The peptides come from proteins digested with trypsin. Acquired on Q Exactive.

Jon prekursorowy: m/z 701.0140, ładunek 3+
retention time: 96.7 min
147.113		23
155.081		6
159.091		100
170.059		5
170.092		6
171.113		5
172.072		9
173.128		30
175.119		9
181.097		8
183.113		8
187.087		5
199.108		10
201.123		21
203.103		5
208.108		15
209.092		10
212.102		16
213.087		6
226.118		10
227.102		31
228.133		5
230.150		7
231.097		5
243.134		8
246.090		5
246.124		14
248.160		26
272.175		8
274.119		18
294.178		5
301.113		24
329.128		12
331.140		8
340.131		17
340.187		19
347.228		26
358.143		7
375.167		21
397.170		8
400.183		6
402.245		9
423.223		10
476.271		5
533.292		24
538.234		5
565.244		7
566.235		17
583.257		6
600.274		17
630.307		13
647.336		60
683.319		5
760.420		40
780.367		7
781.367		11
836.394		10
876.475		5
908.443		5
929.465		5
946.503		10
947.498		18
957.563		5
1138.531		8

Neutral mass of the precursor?
2100.020 Da = 3 × (m/z − 1.00728).

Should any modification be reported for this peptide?
Nope.

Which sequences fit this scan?
QPMPELTGATEWLNGEVTK 99%

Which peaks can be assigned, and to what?
y1 at 147.113; immonium W at 159.091; NG internal at 172.072; VT-CO internal at 173.128; VT-H2O internal at 183.113; PE-CO internal at 199.108; VT internal at 201.123; TE-CO internal at 203.103; b2-H2O at 208.108; b2-NH3 at 209.092; TE-H2O internal at 213.087; b2 at 226.118; PE internal at 227.102; LN internal at 228.133; y2-H2O at 230.150; TE internal at 231.097; EL internal at 243.134; y2 at 248.160; NGE internal at 301.113; b3-NH3 at 340.131; PEL internal at 340.187; y3 at 347.228; MPE internal at 358.143; NGEV internal at 400.183; y4 at 476.271; y5 at 533.292; b5-H2O at 565.244; b5 at 583.257; y6-NH3 at 630.307; y6 at 647.336; y7 at 760.420; b8-H2O at 836.394; y8-NH3 at 929.465; y8 at 946.503

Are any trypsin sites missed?
No site was missed.

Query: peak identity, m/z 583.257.
m/z 583.257 is identified as b5, representing the first 5 residues (QPMPE), charge 1+.

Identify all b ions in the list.
b2 and b5.